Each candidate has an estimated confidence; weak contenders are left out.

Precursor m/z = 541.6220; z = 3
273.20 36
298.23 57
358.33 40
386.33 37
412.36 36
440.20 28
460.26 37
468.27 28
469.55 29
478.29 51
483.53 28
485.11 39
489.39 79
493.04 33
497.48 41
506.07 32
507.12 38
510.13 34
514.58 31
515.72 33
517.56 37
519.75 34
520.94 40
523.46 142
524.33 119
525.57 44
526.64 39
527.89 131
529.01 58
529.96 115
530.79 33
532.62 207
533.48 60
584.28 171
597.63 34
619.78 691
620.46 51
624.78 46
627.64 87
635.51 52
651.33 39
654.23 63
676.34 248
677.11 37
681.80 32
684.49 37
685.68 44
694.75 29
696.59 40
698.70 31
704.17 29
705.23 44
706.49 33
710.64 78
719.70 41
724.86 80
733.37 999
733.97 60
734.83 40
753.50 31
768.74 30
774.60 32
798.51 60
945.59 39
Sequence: NALIIEDTGDNNVVK(+8)
Assignment confidence: 30%
Runners-up: something else (70%)
Precursor neutral mass: 1621.844 Da
Fragment assignments: b13-H2O 2+ 676.34; b4 412.36; y7 753.50

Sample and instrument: Sample from Staphylococcus aureus subsp. aureus str. Newman. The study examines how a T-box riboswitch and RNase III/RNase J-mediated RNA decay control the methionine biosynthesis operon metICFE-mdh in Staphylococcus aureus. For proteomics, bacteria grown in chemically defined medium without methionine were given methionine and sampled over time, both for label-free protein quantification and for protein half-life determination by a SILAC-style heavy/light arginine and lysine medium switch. Digested with trypsin. Precursor fragmentation: CID. Fragment m/z values are accurate only to about 0.5.